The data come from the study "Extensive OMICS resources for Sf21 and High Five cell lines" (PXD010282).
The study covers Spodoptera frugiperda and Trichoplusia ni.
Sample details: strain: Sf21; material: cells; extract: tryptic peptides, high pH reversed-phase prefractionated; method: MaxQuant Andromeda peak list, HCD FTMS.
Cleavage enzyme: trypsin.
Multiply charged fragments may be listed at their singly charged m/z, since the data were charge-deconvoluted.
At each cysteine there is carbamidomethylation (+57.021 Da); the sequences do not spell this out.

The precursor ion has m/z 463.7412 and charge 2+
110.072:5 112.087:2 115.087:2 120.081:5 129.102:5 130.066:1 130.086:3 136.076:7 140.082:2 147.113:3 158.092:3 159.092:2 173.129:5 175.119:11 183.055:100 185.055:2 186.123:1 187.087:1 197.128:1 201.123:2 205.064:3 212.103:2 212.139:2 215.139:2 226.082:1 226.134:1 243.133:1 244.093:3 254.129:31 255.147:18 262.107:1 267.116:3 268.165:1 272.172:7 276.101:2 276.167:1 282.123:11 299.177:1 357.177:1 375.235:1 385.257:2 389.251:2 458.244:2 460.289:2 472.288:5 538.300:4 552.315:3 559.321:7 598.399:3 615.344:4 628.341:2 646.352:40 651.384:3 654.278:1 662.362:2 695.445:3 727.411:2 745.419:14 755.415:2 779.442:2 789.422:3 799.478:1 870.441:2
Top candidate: M[Oxidation]GAIYLSR (0.90)
Molecular formula: C40H67N11O12S
Precursor mass error: -1.4 ppm
Intensity explained: 11%
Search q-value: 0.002
Observed mass: 925.468 Da
Order not fixed by the main ion series: L6-S7
Annotated peaks: imm(R-NH3) (112.087), imm(Y) (136.076), y1-NH3 (158.092), y1 (175.119), b2 (205.064), b3-CH4SO (212.103), b3 (276.101), y3 (375.235), y4 (538.300), y5 (651.384), y7 (779.442)